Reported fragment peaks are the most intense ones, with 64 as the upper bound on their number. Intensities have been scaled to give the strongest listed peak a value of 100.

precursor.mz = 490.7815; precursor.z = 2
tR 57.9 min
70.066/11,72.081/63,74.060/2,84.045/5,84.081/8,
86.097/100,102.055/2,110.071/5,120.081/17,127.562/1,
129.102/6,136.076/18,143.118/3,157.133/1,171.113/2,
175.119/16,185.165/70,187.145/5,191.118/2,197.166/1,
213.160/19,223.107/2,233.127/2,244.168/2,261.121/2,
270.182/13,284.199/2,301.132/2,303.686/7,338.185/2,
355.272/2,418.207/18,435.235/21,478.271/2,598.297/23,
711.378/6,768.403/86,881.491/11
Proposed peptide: VLGLYPYR (prob. 0.99)
Modified residues: none
Calculated monoisotopic mass: 979.5491 Da
Precursor error: -0.7 ppm
Organism: Streptococcus mutans
Residues the ladder does not order: none
Ion assignments:
70.066/11 immonium P,72.081/63 immonium V,74.060/2 unknown,84.045/5 unknown,84.081/8 unknown,
86.097/100 immonium L/I,102.055/2 unknown,110.071/5 unknown,120.081/17 unknown,127.562/1 unknown,
129.102/6 unknown,136.076/18 immonium Y,143.118/3 internal LG-CO,157.133/1 unknown,171.113/2 internal LG,
175.119/16 y1,185.165/70 a2,187.145/5 unknown,191.118/2 unknown,197.166/1 unknown,
213.160/19 b2,223.107/2 unknown,233.127/2 unknown,244.168/2 unknown,261.121/2 unknown,
270.182/13 b3,284.199/2 internal LGL,301.132/2 unknown,303.686/7 unknown,338.185/2 y2,
355.272/2 unknown,418.207/18 y3-NH3,435.235/21 y3,478.271/2 unknown,598.297/23 y4,
711.378/6 y5,768.403/86 y6,881.491/11 y7

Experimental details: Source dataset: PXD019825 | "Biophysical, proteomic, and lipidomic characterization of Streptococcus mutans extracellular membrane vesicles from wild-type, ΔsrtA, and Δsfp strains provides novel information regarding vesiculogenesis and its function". Sample from Streptococcus mutans serotype C. For digestion, trypsin was used. The measurements were made on Q Exactive HF.